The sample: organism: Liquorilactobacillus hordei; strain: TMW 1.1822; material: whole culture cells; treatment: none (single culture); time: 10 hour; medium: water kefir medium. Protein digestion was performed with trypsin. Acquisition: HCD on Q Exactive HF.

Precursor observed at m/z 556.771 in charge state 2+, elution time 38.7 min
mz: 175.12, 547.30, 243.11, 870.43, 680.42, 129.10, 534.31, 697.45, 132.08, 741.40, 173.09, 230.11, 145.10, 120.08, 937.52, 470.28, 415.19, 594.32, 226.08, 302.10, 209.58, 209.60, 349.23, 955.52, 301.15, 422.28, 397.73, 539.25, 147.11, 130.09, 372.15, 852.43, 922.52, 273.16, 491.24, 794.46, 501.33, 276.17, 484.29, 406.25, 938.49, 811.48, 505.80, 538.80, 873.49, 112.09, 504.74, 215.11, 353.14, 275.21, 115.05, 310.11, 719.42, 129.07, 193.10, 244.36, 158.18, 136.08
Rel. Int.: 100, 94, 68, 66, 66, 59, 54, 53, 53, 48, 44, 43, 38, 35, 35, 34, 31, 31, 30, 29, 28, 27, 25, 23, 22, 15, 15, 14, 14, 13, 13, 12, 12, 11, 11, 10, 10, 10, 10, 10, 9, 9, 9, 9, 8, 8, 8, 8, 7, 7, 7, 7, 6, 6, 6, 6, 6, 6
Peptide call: NQEFGDFKK (confident, 99%)
Modified residues: none | Molecular formula: C50H73N13O16 | Share of listed intensity explained: 30% | Cleavages seen: 6 of 8 | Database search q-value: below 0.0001 | Organism: Liquorilactobacillus hordei | Measured neutral mass: 1111.527 Da | Residues the ladder does not order: N1-Q2, G5-D6
Fragment matches:
* 147.11 = y1
* 275.21 = y2
* 422.28 = y3
* 594.32 = y5
* 741.40 = y6
* 870.43 = y7
* 243.11 = b2
* 372.15 = b3
* 129.10 = y1-H2O
* 130.09 = y1-NH3
* 852.43 = y7-H2O
* 491.24 = y8-NH3²⁺
* 226.08 = b2-NH3
* 215.11 = a2
* 120.08 = imm(F)